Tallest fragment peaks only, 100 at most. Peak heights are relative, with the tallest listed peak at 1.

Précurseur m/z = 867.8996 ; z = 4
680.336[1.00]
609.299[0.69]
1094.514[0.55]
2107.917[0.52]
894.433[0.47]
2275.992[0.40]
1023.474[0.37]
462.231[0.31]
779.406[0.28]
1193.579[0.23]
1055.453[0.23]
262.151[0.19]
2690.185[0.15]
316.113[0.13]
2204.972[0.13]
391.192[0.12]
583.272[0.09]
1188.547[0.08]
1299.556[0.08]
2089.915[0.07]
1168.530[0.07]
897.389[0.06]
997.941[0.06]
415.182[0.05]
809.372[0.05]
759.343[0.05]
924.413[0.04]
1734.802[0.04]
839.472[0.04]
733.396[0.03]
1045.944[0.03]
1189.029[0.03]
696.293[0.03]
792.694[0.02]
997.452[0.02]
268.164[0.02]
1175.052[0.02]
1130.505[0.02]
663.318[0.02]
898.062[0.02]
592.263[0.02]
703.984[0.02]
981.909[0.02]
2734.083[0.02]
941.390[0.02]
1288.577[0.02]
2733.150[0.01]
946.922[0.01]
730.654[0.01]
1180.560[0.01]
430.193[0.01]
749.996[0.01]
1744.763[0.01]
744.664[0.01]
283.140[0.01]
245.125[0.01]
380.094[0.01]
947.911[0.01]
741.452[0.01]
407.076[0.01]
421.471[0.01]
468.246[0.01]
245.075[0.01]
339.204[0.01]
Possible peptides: {"NTVDEHLDMLMFC[Carbamidomethyl]HHLNPAVAEDVAFAESR": 0.99}
Modified residues: carbamidomethylation on C13
Chemical formula: C149H226N42O48S3
Theoretical neutral mass: 3467.5697 Da
Error: -0.1 ppm
Explained intensity: 92%
Bonds covered: 20 of 29
Taxon: Nitrososphaera viennensis
Observed mass: 3467.569 Da
What each peak is: y6+ (680.336); y5+ (609.299); y10+ (1094.514); b17+ (2107.917); y8+ (894.433); b19+ (2275.992); y9+ (1023.474); y4+ (462.231); y7+ (779.406); y11+ (1193.579); b9+ (1055.453); y2+ (262.151); b23+ (2690.185); internal AED (316.113); b18+ (2204.972); y3+ (391.192); internal PAVAED (583.272); b11+ (1299.556); b17-H2O+ (2089.915); b10+ (1168.530); b23+++ (897.389); internal VAED (415.182); b7+ (809.372); b19+++ (759.343); b8+ (924.413); prec++ (1734.802); b17-NH3++ (1045.944); b6+ (696.293); b16++ (997.452); internal PAV (268.164); y6-NH3+ (663.318); b4+ (430.193); internal NPA (283.140); y2-NH3+ (245.125); internal PAVAE (468.246); internal DE (245.075); internal PAVA (339.204)

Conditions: The sample comes from Nitrososphaera viennensis EN76. The sample: strain: EN76; material: cells; treatment: copper limitation (TETA chelator); time: 13 days; extract: TRIzol protein extract. The proteins were cleaved with trypsin. Data acquired on Q Exactive Plus. The software merged each recognised isotope cluster into one peak at charge 1.